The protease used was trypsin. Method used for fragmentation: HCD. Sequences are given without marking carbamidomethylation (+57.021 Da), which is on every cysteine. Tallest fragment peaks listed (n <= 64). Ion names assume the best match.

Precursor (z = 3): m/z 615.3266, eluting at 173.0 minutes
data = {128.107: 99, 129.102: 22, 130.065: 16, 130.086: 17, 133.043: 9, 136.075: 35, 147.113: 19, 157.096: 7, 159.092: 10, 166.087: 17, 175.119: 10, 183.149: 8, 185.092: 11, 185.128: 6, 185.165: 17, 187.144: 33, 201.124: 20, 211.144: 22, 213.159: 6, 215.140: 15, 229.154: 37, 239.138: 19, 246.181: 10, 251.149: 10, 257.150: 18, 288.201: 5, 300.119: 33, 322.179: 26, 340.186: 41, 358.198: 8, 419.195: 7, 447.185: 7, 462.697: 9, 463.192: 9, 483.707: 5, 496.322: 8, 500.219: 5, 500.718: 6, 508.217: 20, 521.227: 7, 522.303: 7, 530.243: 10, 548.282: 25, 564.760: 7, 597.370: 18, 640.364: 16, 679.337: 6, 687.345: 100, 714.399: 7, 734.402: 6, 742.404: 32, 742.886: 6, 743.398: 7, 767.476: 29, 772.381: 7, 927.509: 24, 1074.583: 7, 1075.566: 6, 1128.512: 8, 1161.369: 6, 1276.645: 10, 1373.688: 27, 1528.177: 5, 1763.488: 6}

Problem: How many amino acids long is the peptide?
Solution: Residue count: 16.

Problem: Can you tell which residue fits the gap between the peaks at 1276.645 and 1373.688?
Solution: Between the peaks lies a gap of 97.043, matching proline (P), for which the residue mass is 97.053.

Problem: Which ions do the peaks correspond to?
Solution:
147.113: y1 +K
246.181: y2 +V
496.322: y4 +HL
597.370: y5 +T
767.476: y7 +GL
927.509: y8 +C
1074.583: y9 +F
1276.645: y11 +SD
1373.688: y12 +P
687.345: y12²⁺
257.150: b2 +[+42.0106]-LT
358.198: b3 +T
129.102: y1-H2O
130.086: y1-NH3
239.138: b2-H2O
340.186: b3-H2O
128.107: a1
229.154: a2
157.096: internal-PS-CO
183.149: internal-LP-CO
185.092: internal-PS
185.165: internal-LV-CO
187.144: internal-TL-CO
211.144: internal-LP
213.159: internal-LV
215.140: internal-TL
251.149: internal-HL
300.119: internal-PSD
447.185: internal-PSDF
133.043: C(cam) immonium

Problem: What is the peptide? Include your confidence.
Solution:
1) [+42.0106]-LTTLPSDFCGLTHLVK - firm

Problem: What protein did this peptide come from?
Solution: Leucine-rich repeat-containing protein 59 (LRRC59, Q96AG4), residues 51 to 66.

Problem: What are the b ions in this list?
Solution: b2 and b3.

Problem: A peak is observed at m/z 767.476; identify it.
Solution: The signal at m/z 767.476 is annotated y7: the last 7 residues (GLTHLVK), charge 1+.